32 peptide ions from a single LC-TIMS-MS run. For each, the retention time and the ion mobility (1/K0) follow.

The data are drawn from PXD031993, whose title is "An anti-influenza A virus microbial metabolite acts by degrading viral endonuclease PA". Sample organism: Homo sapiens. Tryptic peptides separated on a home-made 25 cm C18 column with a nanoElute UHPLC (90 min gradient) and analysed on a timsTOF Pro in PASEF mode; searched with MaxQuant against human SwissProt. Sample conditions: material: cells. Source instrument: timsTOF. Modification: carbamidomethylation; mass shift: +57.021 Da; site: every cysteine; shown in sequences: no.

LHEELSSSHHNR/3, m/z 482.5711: 6.6 min, 1/K0 0.782
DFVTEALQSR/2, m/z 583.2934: 52.8 min, 1/K0 0.900
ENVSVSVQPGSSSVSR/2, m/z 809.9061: 23.0 min, 1/K0 1.044
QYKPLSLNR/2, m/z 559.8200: 18.7 min, 1/K0 0.923
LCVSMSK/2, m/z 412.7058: 17.6 min, 1/K0 0.762
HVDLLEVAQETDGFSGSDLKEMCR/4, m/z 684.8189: 61.8 min, 1/K0 0.958
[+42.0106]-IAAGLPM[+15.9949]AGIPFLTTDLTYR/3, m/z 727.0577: 75.8 min, 1/K0 0.897
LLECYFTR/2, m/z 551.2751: 44.4 min, 1/K0 0.887
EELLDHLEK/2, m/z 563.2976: 30.9 min, 1/K0 0.917
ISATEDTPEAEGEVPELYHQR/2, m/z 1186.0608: 39.1 min, 1/K0 1.247
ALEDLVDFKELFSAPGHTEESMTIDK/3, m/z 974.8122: 79.2 min, 1/K0 1.111
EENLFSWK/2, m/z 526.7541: 53.0 min, 1/K0 0.851
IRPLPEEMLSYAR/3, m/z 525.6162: 52.8 min, 1/K0 0.790
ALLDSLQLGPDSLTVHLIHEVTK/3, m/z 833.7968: 81.3 min, 1/K0 1.025
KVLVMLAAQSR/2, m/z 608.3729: 30.6 min, 1/K0 0.951
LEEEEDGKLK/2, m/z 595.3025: 8.3 min, 1/K0 0.942
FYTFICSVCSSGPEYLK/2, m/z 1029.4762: 69.6 min, 1/K0 1.250
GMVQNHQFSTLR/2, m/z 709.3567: 21.6 min, 1/K0 1.014
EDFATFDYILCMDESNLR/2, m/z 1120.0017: 84.1 min, 1/K0 1.234
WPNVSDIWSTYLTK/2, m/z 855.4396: 83.2 min, 1/K0 1.094
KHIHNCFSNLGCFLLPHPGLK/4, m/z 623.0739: 50.8 min, 1/K0 0.913
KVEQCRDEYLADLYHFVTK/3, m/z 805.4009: 59.7 min, 1/K0 1.039
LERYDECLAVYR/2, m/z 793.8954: 34.4 min, 1/K0 1.067
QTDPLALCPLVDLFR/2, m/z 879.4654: 89.1 min, 1/K0 1.122
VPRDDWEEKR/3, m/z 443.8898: 8.5 min, 1/K0 0.772
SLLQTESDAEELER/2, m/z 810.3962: 40.6 min, 1/K0 1.063
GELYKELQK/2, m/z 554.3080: 17.3 min, 1/K0 0.894
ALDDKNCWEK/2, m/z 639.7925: 14.1 min, 1/K0 0.951
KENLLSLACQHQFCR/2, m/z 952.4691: 38.5 min, 1/K0 1.151
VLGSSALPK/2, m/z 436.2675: 27.6 min, 1/K0 0.779
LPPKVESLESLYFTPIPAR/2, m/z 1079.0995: 70.7 min, 1/K0 1.241
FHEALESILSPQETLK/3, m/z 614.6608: 56.9 min, 1/K0 0.881